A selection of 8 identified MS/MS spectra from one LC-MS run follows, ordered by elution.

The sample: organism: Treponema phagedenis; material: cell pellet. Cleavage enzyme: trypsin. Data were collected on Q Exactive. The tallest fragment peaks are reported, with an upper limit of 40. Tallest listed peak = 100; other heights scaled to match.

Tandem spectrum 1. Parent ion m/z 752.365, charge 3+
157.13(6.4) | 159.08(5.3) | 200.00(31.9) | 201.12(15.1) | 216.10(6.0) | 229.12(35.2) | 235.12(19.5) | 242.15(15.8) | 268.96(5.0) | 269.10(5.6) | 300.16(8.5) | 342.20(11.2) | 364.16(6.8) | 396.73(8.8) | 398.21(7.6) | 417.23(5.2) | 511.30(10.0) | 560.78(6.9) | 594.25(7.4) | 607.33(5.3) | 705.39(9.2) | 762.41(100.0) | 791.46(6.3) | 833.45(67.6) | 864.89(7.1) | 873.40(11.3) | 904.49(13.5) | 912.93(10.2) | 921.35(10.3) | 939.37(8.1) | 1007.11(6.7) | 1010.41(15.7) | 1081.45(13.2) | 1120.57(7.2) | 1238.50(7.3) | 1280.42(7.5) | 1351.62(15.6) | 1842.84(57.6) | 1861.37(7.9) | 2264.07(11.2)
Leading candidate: IDIAPHEETETDAAGTNTNKK 0.90
Fragment annotation:
157.13(6.4) none | 159.08(5.3) int(GT) | 200.00(31.9) none | 201.12(15.1) a2 | 216.10(6.0) int(TN) | 229.12(35.2) b2 | 235.12(19.5) int(PH) | 242.15(15.8) none | 268.96(5.0) none | 269.10(5.6) none | 300.16(8.5) int(DIA) | 342.20(11.2) b3 | 364.16(6.8) int(PHE) | 396.73(8.8) none | 398.21(7.6) none | 417.23(5.2) y8(2+) | 511.30(10.0) none | 560.78(6.9) y11(2+) | 594.25(7.4) int(PHEET) | 607.33(5.3) none | 705.39(9.2) y6 | 762.41(100.0) y7 | 791.46(6.3) none | 833.45(67.6) y8 | 864.89(7.1) y16-NH3(2+) | 873.40(11.3) y16(2+) | 904.49(13.5) y9 | 912.93(10.2) y17-H2O(2+) | 921.35(10.3) none | 939.37(8.1) none | 1007.11(6.7) none | 1010.41(15.7) none | 1081.45(13.2) none | 1120.57(7.2) y11 | 1238.50(7.3) none | 1280.42(7.5) none | 1351.62(15.6) b12 | 1842.84(57.6) y17 | 1861.37(7.9) none | 2264.07(11.2) none

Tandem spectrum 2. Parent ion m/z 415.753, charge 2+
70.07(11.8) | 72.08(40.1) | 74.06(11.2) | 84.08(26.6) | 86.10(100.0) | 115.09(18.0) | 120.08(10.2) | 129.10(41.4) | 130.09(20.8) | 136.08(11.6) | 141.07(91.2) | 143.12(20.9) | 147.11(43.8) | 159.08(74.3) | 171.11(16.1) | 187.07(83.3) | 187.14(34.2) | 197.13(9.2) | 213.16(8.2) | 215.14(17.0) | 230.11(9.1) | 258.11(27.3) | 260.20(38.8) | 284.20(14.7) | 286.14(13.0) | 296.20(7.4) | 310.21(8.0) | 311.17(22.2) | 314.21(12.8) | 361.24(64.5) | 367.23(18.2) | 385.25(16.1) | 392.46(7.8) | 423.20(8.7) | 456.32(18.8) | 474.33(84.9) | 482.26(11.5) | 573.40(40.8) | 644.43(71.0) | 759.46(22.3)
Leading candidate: ADAVLTLK 0.99
Fragment annotation:
70.07(11.8) none | 72.08(40.1) Imm-V | 74.06(11.2) Imm-T | 84.08(26.6) Imm-K-NH3 | 86.10(100.0) Imm-L/I | 115.09(18.0) none | 120.08(10.2) none | 129.10(41.4) y1-H2O | 130.09(20.8) y1-NH3 | 136.08(11.6) none | 141.07(91.2) none | 143.12(20.9) int(AV-CO) | 147.11(43.8) y1 | 159.08(74.3) a2 | 171.11(16.1) int(AV) | 187.07(83.3) b2 | 187.14(34.2) int(LT-CO) | 197.13(9.2) int(LT-H2O) | 213.16(8.2) int(VL) | 215.14(17.0) int(LT) | 230.11(9.1) a3 | 258.11(27.3) b3 | 260.20(38.8) y2 | 284.20(14.7) int(AVL) | 286.14(13.0) int(DAV) | 296.20(7.4) none | 310.21(8.0) none | 311.17(22.2) none | 314.21(12.8) y6-NH3(2+) | 361.24(64.5) y3 | 367.23(18.2) none | 385.25(16.1) int(AVLT) | 392.46(7.8) none | 423.20(8.7) none | 456.32(18.8) y4-H2O | 474.33(84.9) y4 | 482.26(11.5) none | 573.40(40.8) y5 | 644.43(71.0) y6 | 759.46(22.3) y7

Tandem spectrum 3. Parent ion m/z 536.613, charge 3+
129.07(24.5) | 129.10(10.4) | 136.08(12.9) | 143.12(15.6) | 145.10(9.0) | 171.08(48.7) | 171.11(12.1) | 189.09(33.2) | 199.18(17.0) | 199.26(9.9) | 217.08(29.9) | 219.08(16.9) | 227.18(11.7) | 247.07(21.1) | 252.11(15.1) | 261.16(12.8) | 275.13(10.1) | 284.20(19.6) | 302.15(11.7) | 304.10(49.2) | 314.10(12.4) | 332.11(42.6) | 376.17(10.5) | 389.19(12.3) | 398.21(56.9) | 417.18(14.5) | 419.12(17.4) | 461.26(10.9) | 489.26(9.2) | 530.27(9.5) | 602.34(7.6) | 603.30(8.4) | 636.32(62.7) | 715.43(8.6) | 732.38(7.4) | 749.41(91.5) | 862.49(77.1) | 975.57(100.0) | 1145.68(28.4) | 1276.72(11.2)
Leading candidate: TDDMGILIITHHNK 0.99
From protein: Component of SufBCD complex, ATP-binding component of ABC superfamily (sufC, A0A0B7GTI4)
Fragment annotation:
129.07(24.5) none | 129.10(10.4) y1-H2O | 136.08(12.9) none | 143.12(15.6) int(GI-CO) | 145.10(9.0) none | 171.08(48.7) none | 171.11(12.1) int(GI) | 189.09(33.2) a2 | 199.18(17.0) int(IL-CO) | 199.26(9.9) none | 217.08(29.9) b2 | 219.08(16.9) int(DM-CO) | 227.18(11.7) int(IL) | 247.07(21.1) int(DM) | 252.11(15.1) int(HN) | 261.16(12.8) y2 | 275.13(10.1) int(HH) | 284.20(19.6) int(GIL) | 302.15(11.7) int(MGI) | 304.10(49.2) int(DMG) | 314.10(12.4) b3-H2O | 332.11(42.6) b3 | 376.17(10.5) int(THH) | 389.19(12.3) none | 398.21(56.9) y3 | 417.18(14.5) int(DMGI) | 419.12(17.4) int(DDMG) | 461.26(10.9) none | 489.26(9.2) int(ITHH) | 530.27(9.5) none | 602.34(7.6) none | 603.30(8.4) none | 636.32(62.7) y5 | 715.43(8.6) none | 732.38(7.4) y6-NH3 | 749.41(91.5) y6 | 862.49(77.1) y7 | 975.57(100.0) y8 | 1145.68(28.4) y10 | 1276.72(11.2) y11

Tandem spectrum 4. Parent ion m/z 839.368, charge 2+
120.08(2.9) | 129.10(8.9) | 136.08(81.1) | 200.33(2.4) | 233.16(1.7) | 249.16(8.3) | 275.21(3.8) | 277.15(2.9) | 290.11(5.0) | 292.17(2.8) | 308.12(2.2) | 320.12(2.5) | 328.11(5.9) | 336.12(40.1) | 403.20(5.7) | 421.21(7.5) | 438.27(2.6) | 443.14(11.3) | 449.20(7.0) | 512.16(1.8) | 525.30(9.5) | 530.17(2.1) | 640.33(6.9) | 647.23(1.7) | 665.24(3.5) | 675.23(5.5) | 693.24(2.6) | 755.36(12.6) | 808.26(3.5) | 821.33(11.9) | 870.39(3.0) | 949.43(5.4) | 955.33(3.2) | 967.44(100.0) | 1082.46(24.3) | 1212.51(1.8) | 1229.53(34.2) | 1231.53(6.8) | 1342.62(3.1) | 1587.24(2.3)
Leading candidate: GDYIFDPDDDSYKK 0.99
From protein: Lipoprotein (FUT82_15535, A0AAE6IW82)
Fragment annotation:
120.08(2.9) Imm-F | 129.10(8.9) y1-H2O | 136.08(81.1) Imm-Y | 200.33(2.4) none | 233.16(1.7) none | 249.16(8.3) int(YI-CO) | 275.21(3.8) y2 | 277.15(2.9) int(YI) | 290.11(5.0) none | 292.17(2.8) int(YK) | 308.12(2.2) a3 | 320.12(2.5) none | 328.11(5.9) int(DPD) | 336.12(40.1) b3 | 403.20(5.7) none | 421.21(7.5) a4 | 438.27(2.6) y3 | 443.14(11.3) int(DPDD) | 449.20(7.0) b4 | 512.16(1.8) none | 525.30(9.5) y4 | 530.17(2.1) int(PDDDS) | 640.33(6.9) y5 | 647.23(1.7) none | 665.24(3.5) none | 675.23(5.5) none | 693.24(2.6) int(PDDDSY) | 755.36(12.6) y6 | 808.26(3.5) none | 821.33(11.9) none | 870.39(3.0) y7 | 949.43(5.4) y8-H2O | 955.33(3.2) none | 967.44(100.0) y8 | 1082.46(24.3) y9 | 1212.51(1.8) y10-NH3 | 1229.53(34.2) y10 | 1231.53(6.8) none | 1342.62(3.1) y11 | 1587.24(2.3) none

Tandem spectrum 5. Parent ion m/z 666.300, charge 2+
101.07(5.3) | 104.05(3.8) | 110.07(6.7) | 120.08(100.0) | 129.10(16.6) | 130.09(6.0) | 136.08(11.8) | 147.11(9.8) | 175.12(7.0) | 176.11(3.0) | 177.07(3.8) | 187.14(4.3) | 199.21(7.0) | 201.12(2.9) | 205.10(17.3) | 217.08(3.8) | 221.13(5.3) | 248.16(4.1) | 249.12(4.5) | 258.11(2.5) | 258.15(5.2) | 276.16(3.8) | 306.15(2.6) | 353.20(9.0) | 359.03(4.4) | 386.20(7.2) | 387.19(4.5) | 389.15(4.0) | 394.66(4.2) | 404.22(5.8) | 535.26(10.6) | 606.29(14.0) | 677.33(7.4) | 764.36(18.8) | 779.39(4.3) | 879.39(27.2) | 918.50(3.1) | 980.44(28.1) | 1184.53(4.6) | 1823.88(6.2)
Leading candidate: FGFTDSAAMQEK 0.99
Fragment annotation:
101.07(5.3) Imm-Q | 104.05(3.8) Imm-M | 110.07(6.7) none | 120.08(100.0) Imm-F | 129.10(16.6) y1-H2O | 130.09(6.0) y1-NH3 | 136.08(11.8) none | 147.11(9.8) y1 | 175.12(7.0) none | 176.11(3.0) none | 177.07(3.8) none | 187.14(4.3) none | 199.21(7.0) none | 201.12(2.9) none | 205.10(17.3) b2 | 217.08(3.8) int(TD) | 221.13(5.3) int(FT-CO) | 248.16(4.1) none | 249.12(4.5) int(FT) | 258.11(2.5) int(QE) | 258.15(5.2) y2-H2O | 276.16(3.8) y2 | 306.15(2.6) int(GFT) | 353.20(9.0) none | 359.03(4.4) none | 386.20(7.2) y3-H2O | 387.19(4.5) y3-NH3 | 389.15(4.0) int(MQE) | 394.66(4.2) none | 404.22(5.8) y3 | 535.26(10.6) y4 | 606.29(14.0) y5 | 677.33(7.4) y6 | 764.36(18.8) y7 | 779.39(4.3) none | 879.39(27.2) y8 | 918.50(3.1) none | 980.44(28.1) y9 | 1184.53(4.6) y11 | 1823.88(6.2) none

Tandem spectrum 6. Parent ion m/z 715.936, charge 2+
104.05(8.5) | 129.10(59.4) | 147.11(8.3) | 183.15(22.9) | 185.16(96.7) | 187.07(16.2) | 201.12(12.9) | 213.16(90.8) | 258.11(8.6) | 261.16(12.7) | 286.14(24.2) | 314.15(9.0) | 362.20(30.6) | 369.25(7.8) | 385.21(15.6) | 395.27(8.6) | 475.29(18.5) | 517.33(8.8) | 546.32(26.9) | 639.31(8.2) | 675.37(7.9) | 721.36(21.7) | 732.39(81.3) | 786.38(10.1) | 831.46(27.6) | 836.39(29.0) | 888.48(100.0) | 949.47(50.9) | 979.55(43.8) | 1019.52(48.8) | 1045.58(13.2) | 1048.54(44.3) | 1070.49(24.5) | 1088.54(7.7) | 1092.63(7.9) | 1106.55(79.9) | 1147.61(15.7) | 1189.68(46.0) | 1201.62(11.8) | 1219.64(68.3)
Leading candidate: KIPISFEVTGVLK 0.90
From protein: Efflux ABC transporter, permease protein (FUT82_12185, A0A0B7GX42)
Fragment annotation:
104.05(8.5) none | 129.10(59.4) y1-H2O | 147.11(8.3) y1 | 183.15(22.9) none | 185.16(96.7) none | 187.07(16.2) none | 201.12(12.9) none | 213.16(90.8) none | 258.11(8.6) none | 261.16(12.7) none | 286.14(24.2) none | 314.15(9.0) none | 362.20(30.6) none | 369.25(7.8) none | 385.21(15.6) none | 395.27(8.6) none | 475.29(18.5) none | 517.33(8.8) y5 | 546.32(26.9) none | 639.31(8.2) none | 675.37(7.9) none | 721.36(21.7) none | 732.39(81.3) none | 786.38(10.1) none | 831.46(27.6) none | 836.39(29.0) none | 888.48(100.0) none | 949.47(50.9) none | 979.55(43.8) y9 | 1019.52(48.8) none | 1045.58(13.2) none | 1048.54(44.3) none | 1070.49(24.5) none | 1088.54(7.7) none | 1092.63(7.9) y10 | 1106.55(79.9) none | 1147.61(15.7) none | 1189.68(46.0) y11 | 1201.62(11.8) none | 1219.64(68.3) none
Apparently also in the isolation window: IVLSMGVGEALTNK, charge 2, m/z 716.40; its peaks: b2 (213.16), y2 (261.16), y3 (362.20), y4 (475.29), y5 (546.32), y6 (675.37), y7 (732.39), y8 (831.46), y9 (888.48), y10 (1019.52), y11 (1106.55), y12 (1219.64)

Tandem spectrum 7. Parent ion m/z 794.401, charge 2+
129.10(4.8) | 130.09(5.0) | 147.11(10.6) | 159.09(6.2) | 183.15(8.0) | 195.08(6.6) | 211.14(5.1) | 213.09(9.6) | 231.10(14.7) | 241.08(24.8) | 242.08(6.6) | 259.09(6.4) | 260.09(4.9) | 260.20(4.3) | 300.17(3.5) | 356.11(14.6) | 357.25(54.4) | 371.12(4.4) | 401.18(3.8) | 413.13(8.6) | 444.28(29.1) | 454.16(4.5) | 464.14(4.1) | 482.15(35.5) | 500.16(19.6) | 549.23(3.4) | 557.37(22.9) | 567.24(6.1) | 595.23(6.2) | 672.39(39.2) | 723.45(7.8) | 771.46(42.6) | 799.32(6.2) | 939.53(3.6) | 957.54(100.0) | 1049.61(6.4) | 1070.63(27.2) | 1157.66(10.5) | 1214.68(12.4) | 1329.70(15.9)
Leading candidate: EEDGSIWVDLSPIK 0.99
From protein: Arginine--tRNA ligase (argS, A0AAE6IVN8)
Fragment annotation:
129.10(4.8) y1-H2O | 130.09(5.0) y1-NH3 | 147.11(10.6) y1 | 159.09(6.2) Imm-W | 183.15(8.0) int(PI-CO) | 195.08(6.6) none | 211.14(5.1) int(PI) | 213.09(9.6) none | 231.10(14.7) a2 | 241.08(24.8) b2-H2O | 242.08(6.6) int(DGS-H2O) | 259.09(6.4) b2 | 260.09(4.9) int(DGS) | 260.20(4.3) y2 | 300.17(3.5) int(IW) | 356.11(14.6) b3-H2O | 357.25(54.4) y3 | 371.12(4.4) none | 401.18(3.8) int(WVD) | 413.13(8.6) b4-H2O | 444.28(29.1) y4 | 454.16(4.5) none | 464.14(4.1) none | 482.15(35.5) none | 500.16(19.6) b5-H2O | 549.23(3.4) none | 557.37(22.9) y5 | 567.24(6.1) none | 595.23(6.2) none | 672.39(39.2) y6 | 723.45(7.8) none | 771.46(42.6) y7 | 799.32(6.2) b7-H2O | 939.53(3.6) y8-H2O | 957.54(100.0) y8 | 1049.61(6.4) none | 1070.63(27.2) y9 | 1157.66(10.5) y10 | 1214.68(12.4) y11 | 1329.70(15.9) y12

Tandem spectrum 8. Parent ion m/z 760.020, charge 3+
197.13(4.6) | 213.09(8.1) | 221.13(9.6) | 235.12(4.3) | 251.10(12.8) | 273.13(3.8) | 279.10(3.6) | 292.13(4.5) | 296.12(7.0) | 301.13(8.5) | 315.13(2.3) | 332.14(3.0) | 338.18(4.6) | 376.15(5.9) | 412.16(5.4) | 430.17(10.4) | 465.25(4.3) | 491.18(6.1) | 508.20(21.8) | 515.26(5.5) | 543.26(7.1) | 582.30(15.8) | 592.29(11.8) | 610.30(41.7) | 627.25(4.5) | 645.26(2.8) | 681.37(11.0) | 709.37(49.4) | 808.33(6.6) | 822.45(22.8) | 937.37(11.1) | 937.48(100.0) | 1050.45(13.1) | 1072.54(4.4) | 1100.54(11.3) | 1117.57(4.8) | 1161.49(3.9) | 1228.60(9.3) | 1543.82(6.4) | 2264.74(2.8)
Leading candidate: [Gln->pyro-Glu]-QIFTHVIDYQLEYHPDYN 0.99
Fragment annotation:
197.13(4.6) a2 | 213.09(8.1) int(PD) | 221.13(9.6) none | 235.12(4.3) int(HP) | 251.10(12.8) none | 273.13(3.8) int(YH-CO) | 279.10(3.6) y2-NH3 | 292.13(4.5) int(YQ) | 296.12(7.0) y2 | 301.13(8.5) int(YH) | 315.13(2.3) none | 332.14(3.0) none | 338.18(4.6) int(THV) | 376.15(5.9) int(PDY) | 412.16(5.4) int(EYH-H2O) | 430.17(10.4) int(EYH) | 465.25(4.3) int(HVID) | 491.18(6.1) y4-NH3 | 508.20(21.8) y4 | 515.26(5.5) none | 543.26(7.1) int(LEYH) | 582.30(15.8) a5 | 592.29(11.8) b5-H2O | 610.30(41.7) b5 | 627.25(4.5) y5-H2O | 645.26(2.8) y5 | 681.37(11.0) a6 | 709.37(49.4) b6 | 808.33(6.6) y6 | 822.45(22.8) b7 | 937.37(11.1) y7 | 937.48(100.0) b8 | 1050.45(13.1) y8 | 1072.54(4.4) a9 | 1100.54(11.3) b9 | 1117.57(4.8) none | 1161.49(3.9) y9-NH3 | 1228.60(9.3) b10 | 1543.82(6.4) none | 2264.74(2.8) none